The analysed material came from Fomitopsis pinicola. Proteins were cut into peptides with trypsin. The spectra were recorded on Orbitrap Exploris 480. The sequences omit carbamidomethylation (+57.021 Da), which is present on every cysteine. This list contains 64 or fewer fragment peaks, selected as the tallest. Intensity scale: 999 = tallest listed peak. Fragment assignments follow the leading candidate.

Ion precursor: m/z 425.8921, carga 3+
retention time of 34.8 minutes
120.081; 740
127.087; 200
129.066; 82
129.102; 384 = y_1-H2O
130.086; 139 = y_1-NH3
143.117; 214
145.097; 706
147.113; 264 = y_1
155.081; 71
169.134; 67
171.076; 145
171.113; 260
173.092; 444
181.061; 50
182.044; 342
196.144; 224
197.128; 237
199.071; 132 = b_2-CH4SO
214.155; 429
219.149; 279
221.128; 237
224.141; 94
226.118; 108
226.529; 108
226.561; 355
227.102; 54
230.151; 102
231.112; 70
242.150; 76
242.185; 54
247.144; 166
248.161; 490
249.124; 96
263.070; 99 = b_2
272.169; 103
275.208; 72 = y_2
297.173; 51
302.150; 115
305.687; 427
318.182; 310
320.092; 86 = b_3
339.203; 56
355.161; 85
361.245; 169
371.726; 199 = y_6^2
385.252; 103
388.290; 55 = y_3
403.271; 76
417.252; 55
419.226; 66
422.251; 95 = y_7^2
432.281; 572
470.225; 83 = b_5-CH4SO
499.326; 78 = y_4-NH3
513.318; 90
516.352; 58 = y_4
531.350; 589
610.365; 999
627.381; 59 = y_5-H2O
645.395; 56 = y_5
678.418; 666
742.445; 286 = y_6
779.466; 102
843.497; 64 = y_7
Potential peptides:
1. DM[Oxidation]GLTPEQLKK (0.90)
Modifications: oxidation on M2 | Calculated monoisotopic mass: 1274.6540 Da | Precursor mass error: +0.3 ppm | Matched intensity: 17% | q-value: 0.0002 | Neutral mass: 1274.654 Da
Probably co-isolated: ATFVAITK, charge 2, m/z 425.76; its peaks: b_2 (173.092), y_2 (248.161), y_3 (361.245), b_4 (419.226), y_4 (432.281), y_5 (531.350), y_6 (678.418), y_7 (779.466)